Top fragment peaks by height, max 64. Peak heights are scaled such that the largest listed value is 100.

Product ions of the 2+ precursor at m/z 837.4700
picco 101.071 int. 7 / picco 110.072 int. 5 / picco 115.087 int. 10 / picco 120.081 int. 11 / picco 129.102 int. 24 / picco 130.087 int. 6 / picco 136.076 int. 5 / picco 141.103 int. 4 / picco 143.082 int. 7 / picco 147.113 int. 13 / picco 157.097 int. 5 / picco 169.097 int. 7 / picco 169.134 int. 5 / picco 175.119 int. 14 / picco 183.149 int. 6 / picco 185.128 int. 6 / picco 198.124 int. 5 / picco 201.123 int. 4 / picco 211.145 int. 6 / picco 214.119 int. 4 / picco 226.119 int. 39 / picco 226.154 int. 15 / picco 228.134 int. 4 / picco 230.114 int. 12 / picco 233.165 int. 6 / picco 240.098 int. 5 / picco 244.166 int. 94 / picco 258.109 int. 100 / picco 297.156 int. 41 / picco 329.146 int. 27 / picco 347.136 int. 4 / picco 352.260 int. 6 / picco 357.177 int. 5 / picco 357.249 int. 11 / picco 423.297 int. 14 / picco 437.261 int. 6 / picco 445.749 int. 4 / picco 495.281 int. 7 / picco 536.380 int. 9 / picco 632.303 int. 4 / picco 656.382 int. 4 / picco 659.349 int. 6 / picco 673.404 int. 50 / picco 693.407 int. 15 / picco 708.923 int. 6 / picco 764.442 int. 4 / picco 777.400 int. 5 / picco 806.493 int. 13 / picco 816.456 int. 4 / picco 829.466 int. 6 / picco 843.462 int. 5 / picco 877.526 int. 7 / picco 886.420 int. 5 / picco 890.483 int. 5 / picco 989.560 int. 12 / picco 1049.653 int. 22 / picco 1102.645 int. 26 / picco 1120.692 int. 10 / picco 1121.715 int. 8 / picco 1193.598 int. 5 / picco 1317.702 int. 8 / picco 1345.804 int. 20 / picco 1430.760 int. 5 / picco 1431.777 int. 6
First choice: (carb)-DVAPQAPVHFLVIPK
Confidence: firm
Lower-ranked matches: none found
Chemical formula: C79H124N20O20
Calculated monoisotopic mass: 1672.9301 Da
Precursor error: -2.8 ppm
Protein's organism: Homo sapiens
Measured neutral mass: 1672.925 Da
Peaks accounted for:
147.113 → y1
244.166 → y2
357.249 → y3
1049.653 → y9
1120.692 → y10
1345.804 → y12
673.404 → y12++
708.923 → y13++
258.109 → b2
329.146 → b3
1317.702 → b12
659.349 → b12++
129.102 → y1-H2O
130.087 → y1-NH3
226.154 → y2-H2O
240.098 → b2-H2O
230.114 → a2
141.103 → int AP-CO
169.097 → int AP
183.149 → int IP-CO
198.124 → int PQ-CO
211.145 → int IP
226.119 → int PQ
297.156 → int APQ
423.297 → int LVIP
693.407 → int PVHFLV
101.071 → Q immonium
110.072 → H immonium
120.081 → F immonium

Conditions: The specimen is from Homo sapiens. Conditions of this sample: material: prostate tissue, formalin-fixed paraffin-embedded; method: Super-SILAC spike-in standard, SAX fractionation, Q Exactive; extract: whole cell protein extract, FASP digest. Cleaved with trypsin. The peptide ions were fragmented by HCD.